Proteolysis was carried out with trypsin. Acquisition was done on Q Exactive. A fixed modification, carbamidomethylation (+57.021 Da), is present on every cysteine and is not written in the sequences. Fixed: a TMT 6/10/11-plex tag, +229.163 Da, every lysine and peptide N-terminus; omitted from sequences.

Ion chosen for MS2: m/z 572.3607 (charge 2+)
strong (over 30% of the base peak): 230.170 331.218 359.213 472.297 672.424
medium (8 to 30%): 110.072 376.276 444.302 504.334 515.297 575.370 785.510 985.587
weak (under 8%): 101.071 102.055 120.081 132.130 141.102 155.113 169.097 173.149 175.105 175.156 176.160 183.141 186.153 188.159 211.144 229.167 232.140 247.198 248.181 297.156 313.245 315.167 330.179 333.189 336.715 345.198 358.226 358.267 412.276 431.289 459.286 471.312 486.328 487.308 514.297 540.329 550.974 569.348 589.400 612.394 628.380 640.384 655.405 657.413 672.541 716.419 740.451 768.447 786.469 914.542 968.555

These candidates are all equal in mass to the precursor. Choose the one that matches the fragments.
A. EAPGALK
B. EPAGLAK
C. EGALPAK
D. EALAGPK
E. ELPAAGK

ELPAAGK, choice E. Per candidate, the matched b and y ions number 4 for A, 4 for B, 4 for C, 4 for D and 11 for E.

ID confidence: 98%
Annotation: 376.276 y1, 504.334 y3, 575.370 y4, 672.424 y5, 336.715 y5^2, 785.510 y6, 359.213 b1, 472.297 b2, 569.348 b3, 640.384 b4, 768.447 b6, 358.267 y1-18, 487.308 y3-17, 331.218 a1, 444.302 a2, 612.394 a4, 740.451 a6, 141.102 internal PA-28, 169.097 internal PA, 211.144 internal LP, 297.156 internal PAAG, 102.055 E immonium, 230.170 intact tag